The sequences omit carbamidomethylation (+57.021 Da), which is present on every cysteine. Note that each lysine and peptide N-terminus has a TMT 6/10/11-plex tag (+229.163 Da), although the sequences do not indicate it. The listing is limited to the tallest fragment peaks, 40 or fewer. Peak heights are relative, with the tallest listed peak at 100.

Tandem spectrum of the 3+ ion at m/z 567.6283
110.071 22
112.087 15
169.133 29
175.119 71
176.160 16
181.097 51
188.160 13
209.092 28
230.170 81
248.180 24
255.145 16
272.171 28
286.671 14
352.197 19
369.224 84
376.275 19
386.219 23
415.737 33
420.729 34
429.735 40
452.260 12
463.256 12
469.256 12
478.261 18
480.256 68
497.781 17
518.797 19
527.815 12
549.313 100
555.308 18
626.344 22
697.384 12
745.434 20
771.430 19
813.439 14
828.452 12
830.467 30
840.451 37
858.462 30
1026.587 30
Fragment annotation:
175.12 → y1
272.17 → y2
369.22 → y3
286.67 → b3++
771.43 → b6
386.22 → b6++
858.46 → b7
429.74 → b7++
478.26 → b8++
255.15 → y2-NH3
352.20 → y3-NH3
452.26 → y4-H3PO4
549.31 → y5-H3PO4
745.43 → y7-H3PO4
555.31 → b3-NH3
626.34 → b4-NH3
697.38 → b5-NH3
840.45 → b7-H2O
420.73 → b7-H2O++
469.26 → b8-H2O++
830.47 → a7
112.09 → imm. R-NH3
230.17 → cleaved tag
Candidate sequences:
#1 RGEAAGSPVPT[Phospho]PPR (99%)
Modified residues: phosphorylation on T11
Monoisotopic mass: 1699.8610 Da
Explained intensity: 64%
Bond coverage: 7 of 13
Species: Homo sapiens
Measured neutral mass: 1699.863 Da

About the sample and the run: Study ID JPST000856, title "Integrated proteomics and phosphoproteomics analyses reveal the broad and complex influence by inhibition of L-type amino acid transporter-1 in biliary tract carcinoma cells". The sample was obtained from Homo sapiens. Conditions of this sample: strain: KKU-213; material: biliary tract cancer cells; extract: IMAC phosphopeptide enrichment. Digestion of the proteins employed trypsin. Acquired on Q Exactive.